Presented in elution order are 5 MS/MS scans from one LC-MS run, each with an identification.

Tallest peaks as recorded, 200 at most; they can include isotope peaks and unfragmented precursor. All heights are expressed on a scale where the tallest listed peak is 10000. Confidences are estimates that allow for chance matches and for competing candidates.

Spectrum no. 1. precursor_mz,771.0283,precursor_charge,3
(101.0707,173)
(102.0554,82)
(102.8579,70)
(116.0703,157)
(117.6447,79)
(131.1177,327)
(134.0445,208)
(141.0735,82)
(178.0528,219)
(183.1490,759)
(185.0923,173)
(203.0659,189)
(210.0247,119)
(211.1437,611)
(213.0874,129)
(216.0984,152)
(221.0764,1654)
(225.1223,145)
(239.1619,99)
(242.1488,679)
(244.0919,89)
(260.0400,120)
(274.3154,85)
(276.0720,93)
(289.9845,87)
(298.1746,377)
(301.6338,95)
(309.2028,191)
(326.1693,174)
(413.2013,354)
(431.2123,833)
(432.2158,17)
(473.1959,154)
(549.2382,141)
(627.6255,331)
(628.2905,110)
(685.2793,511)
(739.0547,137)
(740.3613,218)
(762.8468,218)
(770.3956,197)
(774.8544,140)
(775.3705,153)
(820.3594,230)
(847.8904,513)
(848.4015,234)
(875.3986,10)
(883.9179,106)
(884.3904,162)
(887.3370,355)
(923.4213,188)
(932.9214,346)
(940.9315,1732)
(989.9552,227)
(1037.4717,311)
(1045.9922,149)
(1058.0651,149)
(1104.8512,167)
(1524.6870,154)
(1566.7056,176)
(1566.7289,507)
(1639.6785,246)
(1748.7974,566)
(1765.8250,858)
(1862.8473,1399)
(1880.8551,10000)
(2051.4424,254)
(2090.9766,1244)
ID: LQDTEEKSRSFSASQADPLSD (prob. 90%)
Molecular formula: C95H151N27O40
Precursor error: +0.8 ppm
Intensity explained: 78%
Observed mass: 2310.063 Da
Fragment annotation:
101.0707  Imm-Q
102.0554  Imm-E
134.0445  y1
183.1490  int(PL-CO)
185.0923  int(DP-CO)
203.0659  y2-H2O
211.1437  int(PL)
213.0874  int(DP)
216.0984  int(SQ)
221.0764  y2
225.1223  b2-NH3
242.1488  b2
244.0919  int(QD)
298.1746  int(PLS)
326.1693  int(DPL)
413.2013  y4-H2O
431.2123  y4
432.2158  y4 iso1
740.3613  b13++
774.8544  b14-H2O++
847.8904  b15++
940.9315  b17++
1037.4717  b19-NH3++
1045.9922  b19++
1566.7289  b14
1748.7974  b16-NH3
1765.8250  b16
1862.8473  b17-H2O
1880.8551  b17
2090.9766  b19

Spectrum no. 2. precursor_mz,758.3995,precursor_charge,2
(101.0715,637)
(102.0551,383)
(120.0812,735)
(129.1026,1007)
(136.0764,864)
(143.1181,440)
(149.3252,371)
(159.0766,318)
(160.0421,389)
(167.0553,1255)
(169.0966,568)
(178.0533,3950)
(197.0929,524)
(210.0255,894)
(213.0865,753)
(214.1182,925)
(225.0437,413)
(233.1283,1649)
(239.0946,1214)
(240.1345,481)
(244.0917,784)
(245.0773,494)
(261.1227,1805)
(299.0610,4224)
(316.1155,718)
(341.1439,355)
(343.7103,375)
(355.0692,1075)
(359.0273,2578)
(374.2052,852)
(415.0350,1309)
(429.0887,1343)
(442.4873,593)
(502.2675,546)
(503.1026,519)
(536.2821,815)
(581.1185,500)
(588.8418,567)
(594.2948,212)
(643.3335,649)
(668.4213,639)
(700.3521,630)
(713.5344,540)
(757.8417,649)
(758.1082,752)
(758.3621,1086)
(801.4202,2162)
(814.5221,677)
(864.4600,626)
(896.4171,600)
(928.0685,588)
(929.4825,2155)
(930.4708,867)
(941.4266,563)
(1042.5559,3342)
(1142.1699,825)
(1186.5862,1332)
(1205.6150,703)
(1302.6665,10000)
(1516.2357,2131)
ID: VNPYLQGQRLDNV (prob. 90%)
Molecular formula: C66H106N20O21
Precursor error: +0.2 ppm
Intensity explained: 35%
Observed mass: 1514.784 Da
Fragment annotation:
101.0715  Imm-Q
136.0764  Imm-Y
197.0929  b2-NH3
214.1182  b2
374.2052  int(PYL)
502.2675  int(PYLQ)
643.3335  y11-NH3++
700.3521  y12-NH3++
801.4202  y7
929.4825  y8
1042.5559  y9
1205.6150  y10
1302.6665  y11

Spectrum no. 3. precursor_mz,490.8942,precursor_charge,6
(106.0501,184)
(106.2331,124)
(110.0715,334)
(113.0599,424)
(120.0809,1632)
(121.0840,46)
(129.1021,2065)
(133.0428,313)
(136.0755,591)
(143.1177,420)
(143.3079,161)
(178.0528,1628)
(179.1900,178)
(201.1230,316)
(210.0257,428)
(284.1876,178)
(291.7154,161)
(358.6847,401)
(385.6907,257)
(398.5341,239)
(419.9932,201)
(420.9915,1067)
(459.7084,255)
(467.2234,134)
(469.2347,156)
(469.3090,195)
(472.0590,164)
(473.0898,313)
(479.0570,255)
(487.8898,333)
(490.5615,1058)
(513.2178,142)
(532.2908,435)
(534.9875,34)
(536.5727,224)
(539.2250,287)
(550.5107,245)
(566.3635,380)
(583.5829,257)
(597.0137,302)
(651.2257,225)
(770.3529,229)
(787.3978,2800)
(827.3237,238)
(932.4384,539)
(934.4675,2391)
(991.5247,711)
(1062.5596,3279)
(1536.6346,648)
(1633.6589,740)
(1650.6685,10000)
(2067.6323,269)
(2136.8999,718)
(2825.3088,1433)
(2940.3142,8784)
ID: DLRKC(cam)C(cam)EDGMRDNPMKFPC(cam)QRRA (prob. 90%)
Molecular formula: C117H194N42O37S5
Precursor error: +0.7 ppm
Intensity explained: 70%
Observed mass: 2939.322 Da
Fragment annotation:
120.0809  Imm-F
121.0840  Imm-F iso1
133.0428  Imm-C(cam)
201.1230  a2
385.6907  y6-NH3++
398.5341  y9+++
487.8898  precursor-H2O^6
539.2250  b8++
787.3978  y6
932.4384  y15++
934.4675  y7
1062.5596  y8
1536.6346  b12
1633.6589  b13-NH3
1650.6685  b13
2136.8999  b17-NH3
2825.3088  y22
2940.3142  precursor

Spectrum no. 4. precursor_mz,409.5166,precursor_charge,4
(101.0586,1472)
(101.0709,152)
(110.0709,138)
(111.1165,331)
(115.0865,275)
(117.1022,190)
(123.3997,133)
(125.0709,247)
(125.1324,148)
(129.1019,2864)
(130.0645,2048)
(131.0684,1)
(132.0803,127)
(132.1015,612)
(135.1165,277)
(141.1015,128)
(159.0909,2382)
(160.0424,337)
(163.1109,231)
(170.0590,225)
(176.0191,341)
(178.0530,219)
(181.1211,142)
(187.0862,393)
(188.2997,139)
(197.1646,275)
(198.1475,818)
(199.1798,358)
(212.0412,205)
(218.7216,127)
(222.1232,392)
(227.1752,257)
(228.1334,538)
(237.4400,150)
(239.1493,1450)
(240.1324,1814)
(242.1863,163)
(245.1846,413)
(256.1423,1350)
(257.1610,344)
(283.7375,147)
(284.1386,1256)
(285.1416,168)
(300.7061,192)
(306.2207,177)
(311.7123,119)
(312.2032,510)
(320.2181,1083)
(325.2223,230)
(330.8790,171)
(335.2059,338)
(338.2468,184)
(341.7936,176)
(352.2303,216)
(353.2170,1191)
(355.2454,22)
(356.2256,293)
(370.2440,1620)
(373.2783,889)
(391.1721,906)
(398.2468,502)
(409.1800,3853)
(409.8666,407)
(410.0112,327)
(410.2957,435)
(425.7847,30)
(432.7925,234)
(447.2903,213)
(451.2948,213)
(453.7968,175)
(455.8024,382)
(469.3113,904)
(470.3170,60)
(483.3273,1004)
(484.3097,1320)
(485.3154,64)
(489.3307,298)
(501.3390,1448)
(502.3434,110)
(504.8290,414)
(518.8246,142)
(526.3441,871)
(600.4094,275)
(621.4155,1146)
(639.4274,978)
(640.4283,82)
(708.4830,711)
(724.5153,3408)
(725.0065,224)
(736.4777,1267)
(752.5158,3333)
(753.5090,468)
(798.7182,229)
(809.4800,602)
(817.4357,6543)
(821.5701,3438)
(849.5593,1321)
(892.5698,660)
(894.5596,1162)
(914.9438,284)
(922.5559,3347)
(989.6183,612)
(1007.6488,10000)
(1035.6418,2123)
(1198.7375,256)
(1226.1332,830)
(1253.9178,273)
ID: ARVAKLIPWVQKIL (prob. 99%)
Molecular formula: C79H135N21O16
Precursor error: -1.4 ppm
Intensity explained: 45%
Observed mass: 1634.037 Da
Fragment annotation:
101.0709  Imm-Q
132.1015  y1
159.0909  Imm-W
227.1752  y2-H2O
245.1846  y2
300.7061  y5++
320.2181  b6++
356.2256  int(VQK)
370.2440  int(QKI)
373.2783  y3
398.2468  b4
469.3113  int(VQKI)
470.3170  int(VQKI) iso1
483.3273  y4-H2O
484.3097  y4-NH3
485.3154  y4-NH3 iso1
501.3390  y4
502.3434  y4 iso1
526.3441  b5
600.4094  y5
621.4155  b6-H2O
639.4274  b6
640.4283  b6 iso1
724.5153  a7
752.5158  b7
821.5701  a8
849.5593  b8
1007.6488  a9
1035.6418  b9

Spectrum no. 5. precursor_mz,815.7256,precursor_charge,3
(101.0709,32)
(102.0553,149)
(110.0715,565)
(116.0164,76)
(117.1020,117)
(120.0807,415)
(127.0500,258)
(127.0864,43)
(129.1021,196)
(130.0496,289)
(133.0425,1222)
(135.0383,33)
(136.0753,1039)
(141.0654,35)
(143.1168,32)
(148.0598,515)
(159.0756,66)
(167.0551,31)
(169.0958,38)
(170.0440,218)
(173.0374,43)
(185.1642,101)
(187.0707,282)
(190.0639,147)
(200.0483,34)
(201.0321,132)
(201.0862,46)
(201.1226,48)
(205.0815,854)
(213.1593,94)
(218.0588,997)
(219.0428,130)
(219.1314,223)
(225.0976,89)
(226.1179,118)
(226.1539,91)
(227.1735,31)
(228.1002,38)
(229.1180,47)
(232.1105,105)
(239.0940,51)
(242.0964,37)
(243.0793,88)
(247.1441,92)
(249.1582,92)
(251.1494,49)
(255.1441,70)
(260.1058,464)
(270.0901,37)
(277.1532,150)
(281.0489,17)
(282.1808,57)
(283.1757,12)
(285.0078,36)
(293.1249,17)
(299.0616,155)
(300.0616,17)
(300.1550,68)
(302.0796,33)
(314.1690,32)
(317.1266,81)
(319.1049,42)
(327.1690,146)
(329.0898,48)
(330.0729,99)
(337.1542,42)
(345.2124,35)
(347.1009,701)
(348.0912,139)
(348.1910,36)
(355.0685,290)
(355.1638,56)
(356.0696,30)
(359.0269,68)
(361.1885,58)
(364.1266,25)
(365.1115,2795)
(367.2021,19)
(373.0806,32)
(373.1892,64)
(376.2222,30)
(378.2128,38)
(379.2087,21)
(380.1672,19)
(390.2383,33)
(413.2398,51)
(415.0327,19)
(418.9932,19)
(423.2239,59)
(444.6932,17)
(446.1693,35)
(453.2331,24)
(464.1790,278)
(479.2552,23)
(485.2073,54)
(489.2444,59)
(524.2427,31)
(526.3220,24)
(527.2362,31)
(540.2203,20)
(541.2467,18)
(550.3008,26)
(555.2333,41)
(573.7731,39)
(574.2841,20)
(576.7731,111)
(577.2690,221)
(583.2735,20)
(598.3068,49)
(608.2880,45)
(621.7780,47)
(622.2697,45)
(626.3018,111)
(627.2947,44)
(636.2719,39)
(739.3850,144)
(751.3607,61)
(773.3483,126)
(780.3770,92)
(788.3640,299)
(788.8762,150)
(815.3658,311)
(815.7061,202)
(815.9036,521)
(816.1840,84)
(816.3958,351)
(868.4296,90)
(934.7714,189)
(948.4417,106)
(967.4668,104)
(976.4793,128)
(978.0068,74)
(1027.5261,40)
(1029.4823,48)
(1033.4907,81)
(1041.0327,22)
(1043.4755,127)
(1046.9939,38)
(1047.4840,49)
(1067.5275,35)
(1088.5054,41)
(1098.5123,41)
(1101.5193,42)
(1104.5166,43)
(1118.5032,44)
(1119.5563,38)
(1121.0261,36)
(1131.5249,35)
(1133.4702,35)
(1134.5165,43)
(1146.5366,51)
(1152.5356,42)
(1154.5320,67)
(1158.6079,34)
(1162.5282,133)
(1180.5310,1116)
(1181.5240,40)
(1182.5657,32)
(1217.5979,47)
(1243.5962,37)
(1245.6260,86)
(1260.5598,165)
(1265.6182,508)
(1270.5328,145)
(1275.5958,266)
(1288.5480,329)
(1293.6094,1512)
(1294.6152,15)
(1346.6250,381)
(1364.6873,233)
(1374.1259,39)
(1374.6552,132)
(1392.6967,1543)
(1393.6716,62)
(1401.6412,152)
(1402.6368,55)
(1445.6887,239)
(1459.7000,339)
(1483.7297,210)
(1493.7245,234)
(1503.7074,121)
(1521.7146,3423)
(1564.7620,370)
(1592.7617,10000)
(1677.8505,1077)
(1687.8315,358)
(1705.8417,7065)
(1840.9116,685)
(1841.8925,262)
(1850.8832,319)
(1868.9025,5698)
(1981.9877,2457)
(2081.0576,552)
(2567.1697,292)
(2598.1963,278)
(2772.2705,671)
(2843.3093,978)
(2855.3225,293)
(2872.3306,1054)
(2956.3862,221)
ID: FVNQHLC(cam)GSHLVEALYLVC(cam)GE (prob. 99%)
Molecular formula: C108H165N29O32S2
Precursor error: -2.7 ppm
Intensity explained: 75%
Observed mass: 2444.155 Da
Fragment annotation:
101.0709  Imm-Q
102.0553  Imm-E
110.0715  Imm-H
120.0807  Imm-F
130.0496  y1-H2O
133.0425  Imm-C(cam)
136.0753  Imm-Y
148.0598  y1
185.1642  int(LV-CO)
187.0707  y2-H2O
190.0639  int(C(cam)G-CO)
201.0862  int(EA)
201.1226  int(VE-CO)
205.0815  y2
213.1593  int(LV)
218.0588  int(C(cam)G)
225.0976  int(SH)
229.1180  int(VE)
232.1105  int(VC(cam)-CO)
247.1441  b2
249.1582  int(LY-CO)
251.1494  int(HL)
260.1058  int(VC(cam))
277.1532  int(LY)
300.1550  int(VEA)
314.1690  int(EAL)
317.1266  int(VC(cam)G)
347.1009  y3-H2O
348.1910  int(ALY)
361.1885  b3
365.1115  y3
373.1892  int(LVC(cam))
376.2222  int(YLV)
379.2087  int(QHL)
380.1672  int(NQH)
390.2383  int(LYL)
413.2398  int(LVEA)
446.1693  y4-H2O
464.1790  y4
489.2444  b4
577.2690  y5
598.3068  a5
608.2880  b5-H2O
626.3018  b5
739.3850  b6
788.3640  b14-NH3++
1041.0327  b18++
1043.4755  b9
1152.5356  a10
1180.5310  b10
1181.5240  b10 iso1
1265.6182  a11
1275.5958  b11-H2O
1293.6094  b11
1294.6152  b11 iso1
1493.7245  a13
1503.7074  b13-H2O
1521.7146  b13
1564.7620  a14
1592.7617  b14
1677.8505  a15
1687.8315  b15-H2O
1705.8417  b15
1840.9116  a16
1850.8832  b16-H2O
1868.9025  b16
1981.9877  b17
2081.0576  b18

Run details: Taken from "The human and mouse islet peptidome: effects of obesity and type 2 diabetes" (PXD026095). The study's record names Homo sapiens and Mus musculus. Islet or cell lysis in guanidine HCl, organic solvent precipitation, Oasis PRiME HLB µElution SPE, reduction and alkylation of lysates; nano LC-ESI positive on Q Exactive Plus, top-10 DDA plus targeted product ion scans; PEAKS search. There was no protease digestion in this experiment.